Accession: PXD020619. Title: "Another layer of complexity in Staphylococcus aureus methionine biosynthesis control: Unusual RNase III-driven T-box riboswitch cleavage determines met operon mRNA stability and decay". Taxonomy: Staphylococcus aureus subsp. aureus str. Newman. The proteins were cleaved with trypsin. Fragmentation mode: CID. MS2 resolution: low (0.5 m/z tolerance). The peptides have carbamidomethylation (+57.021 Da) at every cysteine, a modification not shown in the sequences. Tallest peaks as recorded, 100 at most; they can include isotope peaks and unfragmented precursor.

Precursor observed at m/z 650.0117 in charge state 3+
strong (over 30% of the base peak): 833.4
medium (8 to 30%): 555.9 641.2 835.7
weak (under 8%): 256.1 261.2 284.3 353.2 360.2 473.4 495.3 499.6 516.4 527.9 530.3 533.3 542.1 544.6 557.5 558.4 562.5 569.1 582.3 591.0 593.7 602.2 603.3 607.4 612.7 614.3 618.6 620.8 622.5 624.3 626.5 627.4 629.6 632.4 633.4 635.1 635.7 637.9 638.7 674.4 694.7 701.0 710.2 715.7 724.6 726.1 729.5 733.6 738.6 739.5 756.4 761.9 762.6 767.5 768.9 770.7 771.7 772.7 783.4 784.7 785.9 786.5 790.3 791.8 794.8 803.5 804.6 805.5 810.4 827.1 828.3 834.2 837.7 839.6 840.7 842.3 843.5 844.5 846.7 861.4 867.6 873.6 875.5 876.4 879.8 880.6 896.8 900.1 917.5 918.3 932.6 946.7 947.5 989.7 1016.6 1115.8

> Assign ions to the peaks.
- 256.1: y2 +TK[Label:13C(6)15N(2)]
- 674.4: y6
- 803.5: y7 +E
- 844.5: y17++
- 261.2: b2 +LF
- 473.4: b4 +VI
- 530.3: b5 +G
- 917.5: b10
- 637.9: b13++ +VEE
- 835.7: y17-H2O++
- 918.3: b10 M+1

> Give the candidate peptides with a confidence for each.
LFVIGGGDSAVEEGTFLTK[Label:13C(6)15N(2)]
Certainty: 0.99

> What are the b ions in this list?
b2, b4, b5, b10 and b13.

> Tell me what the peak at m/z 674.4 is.
The ion y6 accounts for m/z 674.4: the last 6 residues (GTFLTK), charge 1+.

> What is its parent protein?
Thioredoxin reductase (trxB, P66010), residues 147 to 165.

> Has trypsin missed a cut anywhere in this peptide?
No missed cleavages.